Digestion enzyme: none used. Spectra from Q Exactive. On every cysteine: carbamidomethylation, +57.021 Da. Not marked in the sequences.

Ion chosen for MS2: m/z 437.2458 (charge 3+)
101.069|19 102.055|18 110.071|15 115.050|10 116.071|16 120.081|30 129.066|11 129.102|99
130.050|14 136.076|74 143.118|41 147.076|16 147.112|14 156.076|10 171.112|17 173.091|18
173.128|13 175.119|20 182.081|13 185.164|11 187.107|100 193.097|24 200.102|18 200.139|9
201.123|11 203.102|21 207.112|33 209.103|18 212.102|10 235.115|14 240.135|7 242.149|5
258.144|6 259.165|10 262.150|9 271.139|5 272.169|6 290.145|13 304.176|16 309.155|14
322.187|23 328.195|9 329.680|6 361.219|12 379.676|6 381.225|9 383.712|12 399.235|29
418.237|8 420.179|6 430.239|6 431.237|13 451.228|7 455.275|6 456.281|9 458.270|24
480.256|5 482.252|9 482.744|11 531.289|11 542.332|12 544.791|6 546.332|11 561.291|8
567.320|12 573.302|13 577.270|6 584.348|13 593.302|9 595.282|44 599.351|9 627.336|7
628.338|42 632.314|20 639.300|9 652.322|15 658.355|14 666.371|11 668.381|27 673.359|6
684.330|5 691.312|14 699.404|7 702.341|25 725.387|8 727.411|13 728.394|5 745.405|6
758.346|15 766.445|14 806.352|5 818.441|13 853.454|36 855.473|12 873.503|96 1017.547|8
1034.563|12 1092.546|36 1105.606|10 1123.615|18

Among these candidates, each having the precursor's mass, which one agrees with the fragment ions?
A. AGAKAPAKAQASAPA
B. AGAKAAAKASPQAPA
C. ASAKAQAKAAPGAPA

The peptide is AGAKAPAKAQASAPA (A). Match counts for b and y ions: 9 for A, 7 for B and 4 for C.

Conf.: 0.99
Ion assignments:
101.069 → a2+
129.066 → b2+
187.107 → y2+
200.102 → b3+
240.135 → b6-NH3++
258.144 → y3+
328.195 → b4+
381.225 → b5-H2O+
399.235 → b5+
431.237 → precursor-H2O+++
567.320 → b7+
725.387 → y8-H2O+
766.445 → b9+
1034.563 → b12-H2O+
1105.606 → b13-H2O+
1123.615 → b13+